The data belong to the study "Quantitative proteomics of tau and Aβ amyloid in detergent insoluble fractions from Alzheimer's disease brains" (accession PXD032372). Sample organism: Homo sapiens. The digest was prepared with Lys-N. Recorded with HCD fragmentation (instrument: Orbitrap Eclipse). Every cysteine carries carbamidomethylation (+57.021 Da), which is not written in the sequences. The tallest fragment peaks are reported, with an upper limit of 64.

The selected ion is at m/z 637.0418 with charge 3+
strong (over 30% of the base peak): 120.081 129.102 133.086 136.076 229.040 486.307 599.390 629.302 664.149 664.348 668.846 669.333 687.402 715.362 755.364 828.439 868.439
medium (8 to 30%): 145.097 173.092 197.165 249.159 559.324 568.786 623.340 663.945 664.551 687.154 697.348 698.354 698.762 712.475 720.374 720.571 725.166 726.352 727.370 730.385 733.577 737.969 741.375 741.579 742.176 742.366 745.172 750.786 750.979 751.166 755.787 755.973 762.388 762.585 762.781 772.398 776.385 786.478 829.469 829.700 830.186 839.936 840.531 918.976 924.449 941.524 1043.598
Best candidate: KEENTIILQQLLPLRT [90%]
Calculated monoisotopic mass: 1908.1044 Da; Cleavages seen: 7 of 15; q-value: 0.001; Precursor neutral mass: 1908.104 Da
Assignments:
486.307: y4+
599.390: y5+
697.348: b6-H2O+
712.475: y6+
715.362: b6+
828.439: b7+
840.531: y7+
941.524: b8+